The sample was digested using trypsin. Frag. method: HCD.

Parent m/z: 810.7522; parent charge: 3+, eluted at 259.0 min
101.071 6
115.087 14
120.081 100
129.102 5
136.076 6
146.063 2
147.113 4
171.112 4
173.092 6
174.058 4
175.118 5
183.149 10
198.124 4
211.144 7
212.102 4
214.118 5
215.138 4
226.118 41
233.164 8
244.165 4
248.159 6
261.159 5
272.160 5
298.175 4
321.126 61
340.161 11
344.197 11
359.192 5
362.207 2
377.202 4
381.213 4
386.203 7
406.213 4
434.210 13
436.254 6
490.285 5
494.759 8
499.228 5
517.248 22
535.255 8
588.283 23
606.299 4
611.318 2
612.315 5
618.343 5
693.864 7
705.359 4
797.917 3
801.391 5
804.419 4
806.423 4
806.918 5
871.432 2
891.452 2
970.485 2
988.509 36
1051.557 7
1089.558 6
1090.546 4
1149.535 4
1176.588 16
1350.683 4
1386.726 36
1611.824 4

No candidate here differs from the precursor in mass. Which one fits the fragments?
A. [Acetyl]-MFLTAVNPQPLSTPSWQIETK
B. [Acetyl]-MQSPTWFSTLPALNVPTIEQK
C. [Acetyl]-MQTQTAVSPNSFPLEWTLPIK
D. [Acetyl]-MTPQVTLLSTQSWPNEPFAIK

Answer: A

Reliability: 99%
Labelled peaks:
* 101.07 = Q immonium
* 120.08 = F immonium
* 129.10 = y(1)-H2O+
* 146.06 = a(1)+
* 147.11 = y(1)+
* 171.11 = int(AV)
* 173.09 = int(TA)
* 174.06 = b(1)+
* 183.15 = int(PL-CO)
* 198.12 = int(PQ-CO)
* 211.14 = int(PL)
* 212.10 = int(NP)
* 214.12 = int(VN)
* 215.14 = int(LT)
* 226.12 = int(PQ)
* 233.16 = int(FL-CO)
* 248.16 = y(2)+
* 261.16 = int(FL)
* 272.16 = int(TAV)
* 298.18 = int(PLS)
* 321.13 = b(2)+
* 340.16 = int(NPQ)
* 344.20 = int(FLT-H2O)
* 359.19 = y(3)-H2O+
* 362.21 = int(FLT)
* 377.20 = y(3)+
* 386.20 = int(TAVN)
* 406.21 = a(3)+
* 434.21 = b(3)+
* 436.25 = int(PQPL)
* 490.29 = y(4)+
* 494.76 = y(8)++
* 499.23 = int(PSWQ)
* 517.25 = b(4)-H2O+
* 535.26 = b(4)+
* 588.28 = b(5)-H2O+
* 606.30 = b(5)+
* 612.32 = int(PSWQI)
* 618.34 = y(5)+
* 693.86 = y(12)++
* 705.36 = b(6)+
* 797.92 = y(14)-NH3++
* 801.39 = b(7)-H2O+
* 804.42 = y(6)+
* 806.42 = y(14)++
* 806.92 = y(14)++ isotope
* 891.45 = y(7)+
* 970.49 = y(8)-H2O+
* 988.51 = y(8)+
* 1089.56 = y(9)+
* 1176.59 = y(10)+
* 1386.73 = y(12)+
* 1611.82 = y(14)+